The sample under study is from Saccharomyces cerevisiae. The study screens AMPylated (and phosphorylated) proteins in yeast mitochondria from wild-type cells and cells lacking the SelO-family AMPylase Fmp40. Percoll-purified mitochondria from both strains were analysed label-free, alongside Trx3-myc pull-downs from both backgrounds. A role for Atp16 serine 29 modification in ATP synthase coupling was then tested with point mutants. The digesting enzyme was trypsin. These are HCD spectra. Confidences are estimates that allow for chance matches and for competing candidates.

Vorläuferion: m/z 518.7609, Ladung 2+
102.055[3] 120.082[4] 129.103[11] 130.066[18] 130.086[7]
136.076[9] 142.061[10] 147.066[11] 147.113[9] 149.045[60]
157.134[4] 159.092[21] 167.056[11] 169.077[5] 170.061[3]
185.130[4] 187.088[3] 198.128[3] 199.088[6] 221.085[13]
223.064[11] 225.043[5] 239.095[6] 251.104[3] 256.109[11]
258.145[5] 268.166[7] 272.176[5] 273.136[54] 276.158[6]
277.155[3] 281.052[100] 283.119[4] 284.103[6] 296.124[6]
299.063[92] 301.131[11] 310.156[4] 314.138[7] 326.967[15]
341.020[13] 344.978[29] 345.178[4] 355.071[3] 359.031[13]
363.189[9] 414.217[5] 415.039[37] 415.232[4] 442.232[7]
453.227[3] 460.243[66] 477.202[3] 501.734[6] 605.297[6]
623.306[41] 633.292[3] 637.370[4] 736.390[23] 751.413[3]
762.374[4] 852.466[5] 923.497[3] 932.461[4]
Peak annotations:
Imm-E	102.055
y1-H2O	129.103
y1-NH3	130.086
Imm-Y	136.076
y1	147.113
Imm-W	159.092
y2-H2O	258.145
a2	273.136
y2	276.158
b2-H2O	283.119
b2-NH3	284.103
internal-PSE-H2O	296.124
b2	301.131
internal-PSE	314.138
y3-H2O	345.178
y3	363.189
b3	414.217
y4-H2O	442.232
y7-NH3++	453.227
y4	460.243
internal-YPSE	477.202
y5-H2O	605.297
y5	623.306
y6	736.390
Best hit: NWIYPSEK (99%)
Monoisotopic mass: 1035.5025 Da
Matched intensity: 37%
Cleavages seen: 6 of 7
Protein match: Holocytochrome-c1 synthase (CYT2, Q00873)
Residues: 77-84
Probable second peptide in the scan: LATNFTTLR/2 at m/z 518.79, with b2 185.130, y5 637.370, y6 751.413, y7 852.466, y8 923.497